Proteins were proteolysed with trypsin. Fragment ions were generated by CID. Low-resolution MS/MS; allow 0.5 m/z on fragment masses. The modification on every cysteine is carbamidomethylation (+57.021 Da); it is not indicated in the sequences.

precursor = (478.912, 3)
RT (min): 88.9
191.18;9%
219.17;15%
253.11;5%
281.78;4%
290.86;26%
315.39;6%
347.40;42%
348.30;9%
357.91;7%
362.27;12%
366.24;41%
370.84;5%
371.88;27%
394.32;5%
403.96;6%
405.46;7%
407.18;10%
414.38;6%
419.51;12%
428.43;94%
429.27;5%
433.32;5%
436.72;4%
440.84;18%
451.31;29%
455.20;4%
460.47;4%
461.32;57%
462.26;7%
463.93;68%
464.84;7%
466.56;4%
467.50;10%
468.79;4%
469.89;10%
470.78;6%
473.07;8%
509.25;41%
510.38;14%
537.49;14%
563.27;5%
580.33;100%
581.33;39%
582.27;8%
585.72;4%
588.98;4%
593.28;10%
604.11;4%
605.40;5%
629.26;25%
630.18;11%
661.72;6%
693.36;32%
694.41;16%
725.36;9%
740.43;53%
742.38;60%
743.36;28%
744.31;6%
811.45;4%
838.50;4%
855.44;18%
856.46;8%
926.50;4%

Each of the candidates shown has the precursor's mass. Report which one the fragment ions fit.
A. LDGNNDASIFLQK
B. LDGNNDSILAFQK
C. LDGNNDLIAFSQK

C fits best. b and y ions matched to peaks: 5 for A, 5 for B and 14 for C.

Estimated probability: 99%
Assigned peaks: y5(2+) 290.86; y6(2+) 347.40; y3 362.27; b7(2+) 371.88; y7(2+) 403.96; b8-18(2+) 419.51; b8(2+) 428.43; y8(2+) 461.32; b9(2+) 463.93; prec-18(3+) 473.07; y4 509.25; y4 isotope 510.38; b10(2+) 537.49; y5-17 563.27; y5 580.33; y5 isotope 581.33; b6 629.26; b6 isotope 630.18; y6 693.36; y6 isotope 694.41; b7-17 725.36; b7 742.38; b7 isotope 743.36; b8 855.44; b8 isotope 856.46; b9 926.50